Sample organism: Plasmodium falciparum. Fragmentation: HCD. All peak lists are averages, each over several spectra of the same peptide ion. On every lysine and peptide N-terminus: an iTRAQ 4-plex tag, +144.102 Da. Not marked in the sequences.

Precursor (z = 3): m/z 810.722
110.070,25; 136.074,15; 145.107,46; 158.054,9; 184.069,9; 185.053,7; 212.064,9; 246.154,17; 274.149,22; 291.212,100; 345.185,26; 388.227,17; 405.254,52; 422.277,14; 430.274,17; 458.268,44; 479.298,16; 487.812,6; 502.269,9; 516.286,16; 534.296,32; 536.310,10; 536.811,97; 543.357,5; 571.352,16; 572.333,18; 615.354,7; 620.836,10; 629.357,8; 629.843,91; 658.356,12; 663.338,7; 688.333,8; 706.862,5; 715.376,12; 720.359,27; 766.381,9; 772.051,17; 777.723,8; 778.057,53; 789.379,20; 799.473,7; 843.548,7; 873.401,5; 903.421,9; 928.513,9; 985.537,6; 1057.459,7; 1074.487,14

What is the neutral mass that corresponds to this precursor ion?
2429.144 Da, where the mass equals 3 times (m/z − 1.00728).

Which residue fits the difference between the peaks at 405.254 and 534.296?
A gap of 129.042 fits glutamate (E), residue mass 129.043.

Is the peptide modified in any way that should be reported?
Yes. On the peptide: phosphorylation on S13.

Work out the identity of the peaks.
291.212 [y1+ +K]; 405.254 [y2+ +N]; 534.296 [y3+ +E]; 663.338 [y4+ +E]; 720.359 [y5+ +G]; 274.149 [b1+ +E]; 345.185 [b2+ +A]; 458.268 [b3+ +L]; 571.352 [b4+ +I]; 843.548 [b5+ +K]; 422.277 [b5++]; 479.298 [b6++ +N]; 536.811 [b7++ +D]; 572.333 [b8++ +A]; 629.843 [b9++ +D]; 658.356 [b10++ +G]; 715.376 [b11++ +N]; 388.227 [y2-NH3+]; 516.286 [y3-H2O+]; 789.379 [y6-H3PO4+]; 903.421 [y7-H3PO4+]; 1074.487 [y9-H3PO4+]; 620.836 [b9-H2O++]; 706.862 [b11-NH3++]; 246.154 [a1+]; 430.274 [a3+]; 543.357 [a4+]; 778.057 [precursor-H3PO4+++]; 502.269 [int KND]; 615.354 [int IKND]; 145.107 [cleaved tag]

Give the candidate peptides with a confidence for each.
  EALIKNDADGNNS[Phospho]GEENK (very high)

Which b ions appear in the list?
b1, b2, b3, b4, b5, b6, b7, b8, b9, b10 and b11.